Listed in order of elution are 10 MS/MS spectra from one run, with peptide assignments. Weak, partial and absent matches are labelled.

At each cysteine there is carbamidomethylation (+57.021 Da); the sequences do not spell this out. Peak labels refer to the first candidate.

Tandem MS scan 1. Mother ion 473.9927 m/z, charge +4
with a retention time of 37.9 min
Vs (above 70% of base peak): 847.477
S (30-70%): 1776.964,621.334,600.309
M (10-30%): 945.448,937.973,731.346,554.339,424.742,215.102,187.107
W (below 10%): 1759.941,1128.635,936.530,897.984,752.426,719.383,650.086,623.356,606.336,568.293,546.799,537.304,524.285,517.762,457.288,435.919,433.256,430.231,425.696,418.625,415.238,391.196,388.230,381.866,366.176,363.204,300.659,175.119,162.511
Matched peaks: 175.119 [y1 +R], 524.285 [y4 +TTF], 621.334 [y5 +P], 430.231 [y7^2+ +HT], 425.696 [b6^2+], 517.762 [b8^2+ +LA], 391.196 [b9^3+ +H], 752.426 [b6-98], 433.256 [b7-98^2+], 936.530 [b8-98], 537.304 [b9-98^2+]
Proposed peptides:
- RRLS[Phospho]EQLAHTPTTFR 99%
Share of listed intensity explained: 16%
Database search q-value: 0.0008

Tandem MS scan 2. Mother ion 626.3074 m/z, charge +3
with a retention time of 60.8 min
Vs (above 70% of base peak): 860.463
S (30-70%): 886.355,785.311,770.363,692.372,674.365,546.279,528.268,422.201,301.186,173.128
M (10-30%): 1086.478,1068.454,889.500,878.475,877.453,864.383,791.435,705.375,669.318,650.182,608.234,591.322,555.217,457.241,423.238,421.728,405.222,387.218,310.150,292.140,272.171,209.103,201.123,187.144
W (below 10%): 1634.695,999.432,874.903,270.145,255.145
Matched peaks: 301.186 [y3 +PGK], 555.217 [y5 +SS[Phospho]], 785.311 [y7 +TE], 886.355 [y8 +T], 999.432 [y9 +L], 1086.478 [y10 +S], 209.103 [b2 +AH], 310.150 [b3 +T], 423.238 [b4 +L], 591.322 [b6 +PA], 692.372 [b7 +T], 791.435 [b8 +V], 878.475 [b9 +S], 705.375 [b14^2+], 457.241 [y5-98], 1068.454 [y10-18], 292.140 [b3-18], 405.222 [b4-18], 674.365 [b7-18], 387.218 [b8-18^2+], 860.463 [b9-18], 173.128 [int(TV-28)], 201.123 [int(TV)], 270.145 [int(PAT)]
Proposed peptides:
- AHTLPATVSLTTESS[Phospho]PGK 75%
- AHTLPATVSLTTES[Phospho]SPGK 25%

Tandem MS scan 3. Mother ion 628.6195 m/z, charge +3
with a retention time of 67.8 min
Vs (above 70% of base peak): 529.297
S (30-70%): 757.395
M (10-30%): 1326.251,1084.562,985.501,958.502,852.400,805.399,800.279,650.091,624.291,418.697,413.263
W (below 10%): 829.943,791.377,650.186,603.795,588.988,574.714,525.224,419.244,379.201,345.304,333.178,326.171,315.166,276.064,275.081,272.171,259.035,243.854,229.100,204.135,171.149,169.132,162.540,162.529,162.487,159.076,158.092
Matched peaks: 204.135 [y2 +GK], 333.178 [y3 +E], 529.297 [y5 +PV], 757.395 [y7 +PM], 379.201 [y7^2+], 985.501 [y9 +VE], 1084.562 [y10 +V], 276.064 [b2 +DC], 800.279 [b6], 315.166 [y3-18], 229.100 [int(PM)], 275.081 [int(CN)], 326.171 [int(VEP)], 525.224 [int(NCLH)]
Proposed peptides:
- DCNCLHVVEPMPVEGK 90%
Share of listed intensity explained: 56%
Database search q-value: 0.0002

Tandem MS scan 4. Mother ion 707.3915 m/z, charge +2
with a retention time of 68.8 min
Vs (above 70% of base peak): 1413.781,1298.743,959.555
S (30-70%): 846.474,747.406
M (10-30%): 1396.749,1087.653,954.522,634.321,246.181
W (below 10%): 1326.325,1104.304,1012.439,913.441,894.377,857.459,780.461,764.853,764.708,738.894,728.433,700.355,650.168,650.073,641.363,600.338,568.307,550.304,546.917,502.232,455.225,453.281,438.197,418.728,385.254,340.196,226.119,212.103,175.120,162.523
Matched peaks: 246.181 [y2 +VK], 634.321 [y5 +CEV], 747.406 [y6 +L], 846.474 [y7 +V], 959.555 [y8 +L], 1087.653 [y9 +K], 1298.743 [y11 +PN], 455.225 [b4], 568.307 [b5 +L], 780.461 [b7 +VL], 641.363 [y11-17^2+], 438.197 [b4-17], 1413.781 [parent], 212.103 [int(PN)], 340.196 [int(PNK)], 453.281 [int(PNKL)], 502.232 [int(VLCE)]
Proposed peptides:
- DPNKLVLCEVVK 98%
Share of listed intensity explained: 76%
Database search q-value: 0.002

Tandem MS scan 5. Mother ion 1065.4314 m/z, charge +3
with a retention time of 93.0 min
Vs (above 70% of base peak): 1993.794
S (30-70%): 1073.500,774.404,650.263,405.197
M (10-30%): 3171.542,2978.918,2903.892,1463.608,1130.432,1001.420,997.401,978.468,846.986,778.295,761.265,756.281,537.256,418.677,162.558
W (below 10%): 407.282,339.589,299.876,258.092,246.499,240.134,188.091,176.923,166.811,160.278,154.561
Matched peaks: 405.197 [y3 +KEE], 774.404 [y7], 1073.500 [y10 +PSD], 537.256 [y10^2+], 1463.608 [y13 +DDC], 1993.794 [y17], 997.401 [y17^2+], 1001.420 [b10], 756.281 [b8-17], 258.092 [int(PC)]
Proposed peptides:
- DNQSGDGVEVEAPCCLDDCPSDGALQKEE 60%

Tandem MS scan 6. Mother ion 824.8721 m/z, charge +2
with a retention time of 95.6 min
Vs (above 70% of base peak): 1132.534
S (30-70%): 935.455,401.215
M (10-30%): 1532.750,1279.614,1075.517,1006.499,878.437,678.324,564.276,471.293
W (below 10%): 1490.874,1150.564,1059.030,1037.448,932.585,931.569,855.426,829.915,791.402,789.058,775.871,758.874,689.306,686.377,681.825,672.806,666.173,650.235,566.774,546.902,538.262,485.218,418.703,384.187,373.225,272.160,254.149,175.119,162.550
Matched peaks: 175.119 [y1 +R], 401.215 [y3 +PE], 564.276 [y4 +Y], 678.324 [y5 +N], 791.402 [y6 +I], 878.437 [y7 +S], 935.455 [y8 +G], 1006.499 [y9 +A], 689.306 [y12^2+ +FGS[Phospho]], 272.160 [b3 +LGT], 384.187 [y3-17], 1075.517 [y10-98], 538.262 [y10-98^2+], 1132.534 [y11-98], 566.774 [y11-98^2+], 1279.614 [y12-98], 254.149 [b3-18], 1150.564 [b12-98], 775.871 [parent-98^2+]
Proposed peptides:
- LGTFGS[Phospho]AGSINYPER 99%
Share of listed intensity explained: 75%

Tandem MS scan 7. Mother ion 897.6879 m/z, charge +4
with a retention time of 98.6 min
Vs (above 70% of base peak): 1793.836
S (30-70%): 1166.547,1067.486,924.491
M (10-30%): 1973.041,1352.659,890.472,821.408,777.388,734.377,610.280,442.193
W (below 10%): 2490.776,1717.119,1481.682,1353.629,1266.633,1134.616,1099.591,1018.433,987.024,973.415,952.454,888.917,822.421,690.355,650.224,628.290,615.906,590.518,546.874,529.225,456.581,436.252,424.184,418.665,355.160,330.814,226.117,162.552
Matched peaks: 1166.547 [y21^2+], 1266.633 [y23^2+ +LS], 355.160 [b4], 442.193 [b5 +S], 529.225 [b6 +S], 952.454 [b19^2+], 1067.486 [b21^2+ +TE], 1352.659 [b27^2+], 424.184 [b5-18], 822.421 [b17-17^2+]
Proposed peptides:
- AEGPSSGSVARGLSQLYQDTEAADLSLALSASLS[Phospho]R 20%
- AEGPSSGSVARGLSQLYQDTEAADLSLALS[Phospho]ASLSR 20%
- AEGPSSGSVARGLSQLYQDTEAADLSLALSAS[Phospho]LSR 15%

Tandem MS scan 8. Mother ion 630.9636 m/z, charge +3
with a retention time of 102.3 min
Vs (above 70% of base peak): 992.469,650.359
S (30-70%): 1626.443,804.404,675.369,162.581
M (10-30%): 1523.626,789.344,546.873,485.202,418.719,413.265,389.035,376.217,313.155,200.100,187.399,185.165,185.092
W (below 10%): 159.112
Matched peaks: 376.217 [y3 +TQK], 675.369 [y6 +AEV], 804.404 [y7 +E], 992.469 [y9 +GM], 185.092 [b2 +[Acetyl]-AA], 313.155 [b3 +Q], 485.202 [b5 +DG]
Proposed peptides:
- [Acetyl]-AAQDGSEVVGMEAEVTQK 90%
Share of listed intensity explained: 46%
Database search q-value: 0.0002

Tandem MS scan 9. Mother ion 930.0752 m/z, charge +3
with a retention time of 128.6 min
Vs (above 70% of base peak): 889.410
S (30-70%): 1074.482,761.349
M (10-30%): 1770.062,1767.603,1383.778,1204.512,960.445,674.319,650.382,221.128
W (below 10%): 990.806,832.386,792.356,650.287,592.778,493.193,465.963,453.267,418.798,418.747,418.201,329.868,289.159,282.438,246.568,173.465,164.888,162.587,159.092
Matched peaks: 289.159 [y2 +NR], 418.201 [y3 +E], 674.319 [y6 +GAQ], 761.349 [y7 +S], 832.386 [y8 +A], 889.410 [y9 +G], 960.445 [y10 +A], 1074.482 [y11 +N], 493.193 [b4], 792.356 [b6 +WL], 592.778 [y12-18^2+], 1204.512 [b10-18], 221.128 [a2], 159.092 [immonium W]
Proposed peptides:
- TFEDWLTDDVNSYQNAGASGAQENR 90%
Share of listed intensity explained: 74%
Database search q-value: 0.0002

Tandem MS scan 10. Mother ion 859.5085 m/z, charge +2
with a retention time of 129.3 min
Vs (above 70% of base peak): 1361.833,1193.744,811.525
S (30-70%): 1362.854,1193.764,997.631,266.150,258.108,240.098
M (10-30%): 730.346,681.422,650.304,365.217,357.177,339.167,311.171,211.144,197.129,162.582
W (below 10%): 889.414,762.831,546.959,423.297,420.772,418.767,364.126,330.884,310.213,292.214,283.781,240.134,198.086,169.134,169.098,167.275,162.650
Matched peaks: 811.525 [y7], 997.631 [y9 +SV], 1193.744 [y11 +PV], 1361.833 [y13 +PA], 681.422 [y13^2+], 258.108 [b2 +EQ], 357.177 [b3 +V], 240.098 [b2-18], 339.167 [b3-18], 169.098 [int(PA)], 169.134 [int(VP-28)], 197.129 [int(VP)], 266.150 [int(PAP)], 310.213 [int(PVI)], 365.217 [int(VPAP)], 423.297 [int(PVIL)]
Proposed peptides:
- EQVPAPVSVPVILIEK 90%
Share of listed intensity explained: 66%
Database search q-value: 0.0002

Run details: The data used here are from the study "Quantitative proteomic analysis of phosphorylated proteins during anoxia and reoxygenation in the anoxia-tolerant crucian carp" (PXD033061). The sample was prepared from Carassius carassius. Experimental condition: material: brain; extract: phosphopeptides (TiO2 enrichment). Protein cleavage by trypsin. MS used: Q Exactive.